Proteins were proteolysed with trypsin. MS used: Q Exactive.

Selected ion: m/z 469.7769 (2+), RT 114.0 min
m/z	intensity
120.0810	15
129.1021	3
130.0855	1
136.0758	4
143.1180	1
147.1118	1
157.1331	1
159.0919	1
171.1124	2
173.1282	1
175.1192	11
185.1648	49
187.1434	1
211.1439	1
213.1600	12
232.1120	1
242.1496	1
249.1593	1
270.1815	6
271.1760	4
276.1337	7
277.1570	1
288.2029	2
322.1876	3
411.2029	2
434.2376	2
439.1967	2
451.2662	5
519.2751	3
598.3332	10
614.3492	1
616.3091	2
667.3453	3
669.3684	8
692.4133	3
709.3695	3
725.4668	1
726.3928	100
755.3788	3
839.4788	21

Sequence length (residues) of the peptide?
8 residues in total.

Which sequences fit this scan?
VLGAFYLR [99%]

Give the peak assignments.
immonium F 120.0810; immonium Y 136.0758; int LG-CO 143.1180; int LG 171.1124; y1 175.1192; a2 185.1648; b2 213.1600; int LGA 242.1496; int YL-CO 249.1593; b3 270.1815; y2-NH3 271.1760; int GAF 276.1337; int YL 277.1570; y2 288.2029; y3-NH3 434.2376; int GAFY 439.1967; y3 451.2662; y4 598.3332; y5 669.3684; y6-NH3 709.3695; y6 726.3928; y7 839.4788

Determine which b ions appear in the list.
b2 and b3.